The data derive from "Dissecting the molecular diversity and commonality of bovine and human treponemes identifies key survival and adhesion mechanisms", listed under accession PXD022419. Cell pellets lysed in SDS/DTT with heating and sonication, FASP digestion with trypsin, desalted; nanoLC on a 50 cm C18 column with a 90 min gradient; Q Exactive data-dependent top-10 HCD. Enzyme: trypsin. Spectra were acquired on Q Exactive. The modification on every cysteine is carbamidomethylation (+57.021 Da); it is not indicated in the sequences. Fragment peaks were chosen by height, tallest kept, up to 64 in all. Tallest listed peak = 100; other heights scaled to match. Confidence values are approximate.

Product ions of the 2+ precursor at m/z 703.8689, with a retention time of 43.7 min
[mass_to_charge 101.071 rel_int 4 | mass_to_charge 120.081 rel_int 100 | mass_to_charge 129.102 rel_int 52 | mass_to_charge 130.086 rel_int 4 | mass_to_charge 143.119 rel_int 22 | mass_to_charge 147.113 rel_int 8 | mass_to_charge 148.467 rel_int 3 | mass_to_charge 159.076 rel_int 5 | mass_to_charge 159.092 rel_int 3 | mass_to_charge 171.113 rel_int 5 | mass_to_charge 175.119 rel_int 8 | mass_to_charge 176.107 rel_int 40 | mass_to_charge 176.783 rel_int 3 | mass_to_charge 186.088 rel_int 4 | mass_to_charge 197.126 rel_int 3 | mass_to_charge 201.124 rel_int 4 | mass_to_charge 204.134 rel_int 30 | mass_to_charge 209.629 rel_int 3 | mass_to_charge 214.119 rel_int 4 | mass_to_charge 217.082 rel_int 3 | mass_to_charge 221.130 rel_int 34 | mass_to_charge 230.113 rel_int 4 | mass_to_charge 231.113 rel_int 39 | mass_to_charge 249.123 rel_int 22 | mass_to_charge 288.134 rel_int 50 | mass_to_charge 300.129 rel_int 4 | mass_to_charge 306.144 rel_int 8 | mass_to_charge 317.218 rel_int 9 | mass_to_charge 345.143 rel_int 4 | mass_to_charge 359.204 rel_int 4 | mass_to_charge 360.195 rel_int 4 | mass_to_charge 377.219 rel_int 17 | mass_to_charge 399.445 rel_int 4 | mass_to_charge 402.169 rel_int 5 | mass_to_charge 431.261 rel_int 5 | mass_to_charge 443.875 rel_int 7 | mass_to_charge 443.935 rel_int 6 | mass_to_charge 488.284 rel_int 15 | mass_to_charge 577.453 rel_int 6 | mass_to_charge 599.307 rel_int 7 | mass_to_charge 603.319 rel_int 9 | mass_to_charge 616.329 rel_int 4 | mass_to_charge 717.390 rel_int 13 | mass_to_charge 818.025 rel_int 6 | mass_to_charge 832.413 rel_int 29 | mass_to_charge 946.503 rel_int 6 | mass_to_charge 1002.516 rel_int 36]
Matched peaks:
immonium Q: 101.071
immonium F: 120.081
y1-H2O: 129.102
y1-NH3: 130.086
int(GI-CO): 143.119
y1: 147.113
int(TG): 159.076
int(GI): 171.113
int(QG): 186.088
y2: 204.134
int(GVG): 214.119
int(DT): 217.082
a2: 221.130
int(TQ): 230.113
b2-H2O: 231.113
b2: 249.123
b3-H2O: 288.134
int(QGN): 300.129
b3: 306.144
y3: 317.218
int(DTQ): 345.143
y7^2+: 359.204
y4: 431.261
y5: 488.284
y6-NH3: 599.307
y7: 717.390
y8: 832.413
y10: 1002.516
Candidate: FTGVGIDTQGNIGK [very high]
Modified residues: none
Molecular formula: C61H99N17O21
Mass error: +2.2 ppm
Bond coverage: 10 of 13
Neutral mass: 1405.723 Da